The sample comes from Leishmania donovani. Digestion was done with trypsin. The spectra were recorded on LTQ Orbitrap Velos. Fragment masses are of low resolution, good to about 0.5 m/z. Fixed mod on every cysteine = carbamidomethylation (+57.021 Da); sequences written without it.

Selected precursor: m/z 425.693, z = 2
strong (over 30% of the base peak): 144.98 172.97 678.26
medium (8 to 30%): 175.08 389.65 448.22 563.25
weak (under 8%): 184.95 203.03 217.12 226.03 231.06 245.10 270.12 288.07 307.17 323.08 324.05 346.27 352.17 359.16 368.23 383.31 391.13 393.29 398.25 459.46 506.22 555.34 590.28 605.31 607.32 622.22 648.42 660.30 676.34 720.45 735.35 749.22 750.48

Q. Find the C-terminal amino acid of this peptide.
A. Arginine, symbol R.

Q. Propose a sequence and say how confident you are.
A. {"TADDCLR": "secure, 99%"}

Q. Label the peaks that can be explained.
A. 144.98 -> a2 | 172.97 -> b2 | 175.08 -> y1 | 448.22 -> y3 | 563.25 -> y4 | 660.30 -> y5-H2O | 676.34 -> b6 | 678.26 -> y5 | 749.22 -> y6

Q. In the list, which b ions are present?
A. b2 and b6.

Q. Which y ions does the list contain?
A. y1, y3, y4, y5 and y6.

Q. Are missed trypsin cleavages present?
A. Count: 0.